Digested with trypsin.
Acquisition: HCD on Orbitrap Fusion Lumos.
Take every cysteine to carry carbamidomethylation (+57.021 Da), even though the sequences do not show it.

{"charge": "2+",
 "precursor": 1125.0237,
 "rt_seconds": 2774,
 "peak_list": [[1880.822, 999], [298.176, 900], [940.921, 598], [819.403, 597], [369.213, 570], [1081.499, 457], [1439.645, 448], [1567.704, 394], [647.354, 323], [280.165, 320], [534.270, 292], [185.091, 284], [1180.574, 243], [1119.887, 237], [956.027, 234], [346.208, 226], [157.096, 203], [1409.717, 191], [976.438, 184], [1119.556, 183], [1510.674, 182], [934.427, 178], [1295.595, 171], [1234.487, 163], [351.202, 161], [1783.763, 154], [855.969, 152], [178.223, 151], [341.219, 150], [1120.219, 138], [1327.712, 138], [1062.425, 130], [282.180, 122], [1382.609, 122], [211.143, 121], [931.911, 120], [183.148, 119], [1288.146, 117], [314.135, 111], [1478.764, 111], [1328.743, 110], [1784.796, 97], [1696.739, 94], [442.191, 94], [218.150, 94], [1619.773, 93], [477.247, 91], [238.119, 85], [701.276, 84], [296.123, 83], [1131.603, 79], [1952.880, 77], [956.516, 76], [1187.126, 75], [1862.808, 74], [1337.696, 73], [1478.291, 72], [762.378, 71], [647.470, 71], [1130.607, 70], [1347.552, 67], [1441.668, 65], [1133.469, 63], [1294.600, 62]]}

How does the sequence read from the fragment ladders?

The precursor ion at m/z 1125.0237 carries charge 2+, so its neutral mass is 2248.033 Da.

The y series goes from the C-terminus, and its starting value is water plus a proton (19.018):
y2 218.150: +199.132 = a gap that fits A + K (order open)
y? 346.208: +128.058 = a gap that fits Q, or A + G (order open)
y? 477.247: +131.039 = M
y? 534.270: +57.023 = G
y? 647.354: +113.084 = L/I
y? 762.378: +115.024 = D
y? 819.403: +57.025 = G
y? 934.427: +115.024 = D
y? 1081.499: +147.072 = F
y? 1180.574: +99.075 = V
y? 1295.595: +115.021 = D
y? 1382.609: +87.014 = S
y? 1439.645: +57.036 = G
y? 1510.674: +71.029 = A
y? 1567.704: +57.030 = G
y? 1696.739: +129.035 = E
y? 1783.763: +87.024 = S
y? 1880.822: +97.059 = P
Remainder from the last y ion to MH+: 368.22 = an open gap

Reading the b ions from the N-terminus, with a proton (1.007) as the start:
b2 185.091: +184.084 = a gap that fits P + S (order open)
b3 298.176: +113.085 = L/I
b4 369.213: +71.037 = A

What the steps support is <gap 184.084>LAPSEGAGSDVFDGDLGM<gap 128.058><gap 199.132>; they leave the rest open. Leu and Ile weigh the same, so both are written L.

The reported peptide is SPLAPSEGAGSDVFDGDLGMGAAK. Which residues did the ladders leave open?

184.084 = SP (calculated 184.085)
128.058 = GA (calculated 128.059)
199.132 = AK (calculated 199.132)
The peptide's calculated mass is 2248.032 Da.

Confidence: confident
Fragment matches: 157.10 a2; 183.15 PL-CO internal; 185.09 b2; 211.14 PL internal; 218.15 y2; 280.17 b3-H2O; 282.18 PLA internal; 296.12 PSE-H2O internal; 298.18 b3; 314.14 PSE internal; 341.22 a4; 346.21 y4; 351.20 b4-H2O; 369.21 b4; 442.19 PSEGA internal; 477.25 y5; 534.27 y6; 647.35 y7; 762.38 y8; 819.40 y9; 931.91 y20-H2O++; 934.43 y10; 940.92 y20++; 976.44 y21++; 1081.50 y11; 1180.57 y12; 1295.60 y13; 1382.61 y14; 1439.65 y15; 1510.67 y16; 1567.70 y17; 1696.74 y18; 1783.76 y19; 1862.81 y20-H2O; 1880.82 y20